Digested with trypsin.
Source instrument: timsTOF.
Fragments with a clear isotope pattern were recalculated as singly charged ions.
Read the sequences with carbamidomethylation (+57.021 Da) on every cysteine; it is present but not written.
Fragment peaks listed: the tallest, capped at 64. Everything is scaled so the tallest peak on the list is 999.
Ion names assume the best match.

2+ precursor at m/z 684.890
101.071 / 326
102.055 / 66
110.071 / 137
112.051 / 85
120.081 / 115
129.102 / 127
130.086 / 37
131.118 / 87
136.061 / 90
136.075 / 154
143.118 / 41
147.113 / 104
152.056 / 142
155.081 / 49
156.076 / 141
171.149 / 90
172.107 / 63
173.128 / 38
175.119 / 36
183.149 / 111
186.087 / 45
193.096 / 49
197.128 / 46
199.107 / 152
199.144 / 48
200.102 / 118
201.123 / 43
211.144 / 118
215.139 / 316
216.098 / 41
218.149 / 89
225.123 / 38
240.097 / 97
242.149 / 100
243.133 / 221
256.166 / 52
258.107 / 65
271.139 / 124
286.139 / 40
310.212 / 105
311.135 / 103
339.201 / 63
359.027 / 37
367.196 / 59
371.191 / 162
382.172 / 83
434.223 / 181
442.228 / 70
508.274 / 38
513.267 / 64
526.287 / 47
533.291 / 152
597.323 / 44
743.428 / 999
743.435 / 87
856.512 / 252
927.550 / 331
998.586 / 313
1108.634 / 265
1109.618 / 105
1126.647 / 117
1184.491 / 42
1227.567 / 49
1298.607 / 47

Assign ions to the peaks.
ion	m/z
y1 +K	147.11
y2 +A	218.15
y4 +SE	434.22
y5 +V	533.29
y7 +PI	743.43
y8 +L	856.51
y9 +A	927.55
y10 +A	998.59
y11 +Q	1126.65
b2 +LQ(deam)	243.13
b3 +Q	371.19
b4 +A	442.23
b5 +A	513.27
y1-H2O	129.10
y1-NH3	130.09
y2-NH3	201.12
y11-H2O	1108.63
y11-NH3	1109.62
b2-H2O	225.12
a2	215.14
QA-CO internal	172.11
LP-CO internal	183.15
QA internal	200.10
LP internal	211.14
AAL internal	256.17
Q(deam)Q internal	258.11
QAA internal	271.14
PIV internal	310.21
PIVSE internal	526.29
PIVSEA internal	597.32
Q immonium	101.07
E immonium	102.06

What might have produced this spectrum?
LQ(deam)QAALPIVSEAK
ID confidence: 0.95